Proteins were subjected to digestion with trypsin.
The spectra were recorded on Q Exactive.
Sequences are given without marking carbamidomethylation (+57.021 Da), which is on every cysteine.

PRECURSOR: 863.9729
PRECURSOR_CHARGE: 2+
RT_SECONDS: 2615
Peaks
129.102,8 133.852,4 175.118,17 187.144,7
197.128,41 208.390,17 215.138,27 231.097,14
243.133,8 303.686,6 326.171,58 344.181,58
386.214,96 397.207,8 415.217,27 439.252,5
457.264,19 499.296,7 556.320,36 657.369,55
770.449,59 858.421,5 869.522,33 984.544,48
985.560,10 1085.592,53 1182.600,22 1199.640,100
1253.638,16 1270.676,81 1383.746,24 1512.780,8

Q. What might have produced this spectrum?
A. LTELANTDVLTGLPNR, probability 99%

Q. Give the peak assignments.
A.
ion	m/z
y1	175.12
a2	187.14
b2-H2O	197.13
b2	215.14
TE internal	231.10
EL internal	243.13
b3-H2O	326.17
b3	344.18
y3	386.21
TELA internal	415.22
b4-H2O	439.25
b4	457.26
y4	499.30
y5	556.32
y6	657.37
y7	770.45
b8	858.42
y8	869.52
y9	984.54
y10	1085.59
y11-NH3	1182.60
y11	1199.64
y12-NH3	1253.64
y12	1270.68
y13	1383.75
y14	1512.78

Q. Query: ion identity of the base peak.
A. The peak at m/z 1199.640 is y11: the last 11 residues (NTDVLTGLPNR), charge 1+.